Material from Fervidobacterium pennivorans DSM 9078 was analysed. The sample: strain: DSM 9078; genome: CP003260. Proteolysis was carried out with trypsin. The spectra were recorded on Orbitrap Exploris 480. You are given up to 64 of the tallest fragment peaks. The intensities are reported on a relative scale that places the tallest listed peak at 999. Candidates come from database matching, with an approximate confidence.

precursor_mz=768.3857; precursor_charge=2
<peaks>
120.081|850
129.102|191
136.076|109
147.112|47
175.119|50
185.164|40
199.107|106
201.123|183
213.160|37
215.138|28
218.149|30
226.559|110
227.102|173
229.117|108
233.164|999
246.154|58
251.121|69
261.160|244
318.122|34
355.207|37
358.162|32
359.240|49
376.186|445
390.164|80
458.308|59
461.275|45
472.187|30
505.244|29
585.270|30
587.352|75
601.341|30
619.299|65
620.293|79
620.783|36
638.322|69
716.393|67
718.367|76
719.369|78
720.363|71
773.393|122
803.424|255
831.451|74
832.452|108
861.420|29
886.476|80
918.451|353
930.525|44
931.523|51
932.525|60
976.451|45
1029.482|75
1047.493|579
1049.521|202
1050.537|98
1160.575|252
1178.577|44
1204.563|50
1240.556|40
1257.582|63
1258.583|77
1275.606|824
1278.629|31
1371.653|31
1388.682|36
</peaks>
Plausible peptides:
- FIDIEDSEEVLRA, 99%
PTMs: none | Molecular formula: C67H106N16O25 | Calculated monoisotopic mass: 1534.7515 Da | Error: +3.5 ppm | Matched intensity: 68% | Backbone bonds with an ion: 11 of 12 | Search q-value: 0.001 | Source protein: ClpP class periplasmic serine protease (Ferpe_1168, H9UCM2) | Taxon: Fervidobacterium pennivorans | Neutral mass: 1534.757 Da | Residues whose order the peaks leave open: R12-A13
Identified fragments:
120.081	imm(F)
185.164	internal VL-28
201.123	internal ID-28
213.160	internal VL
229.117	internal ID
233.164	a(2)
246.154	y(2)
261.160	b(2)
358.162	internal DIE
359.240	y(3)
376.186	b(3)
458.308	y(4)
587.352	y(5)
716.393	y(6)
803.424	y(7)
918.451	y(8)
1029.482	y(9)-18
1047.493	y(9)
1160.575	y(10)
1257.582	y(11)-18
1258.583	y(11)-17
1275.606	y(11)
1371.653	y(12)-17
1388.682	y(12)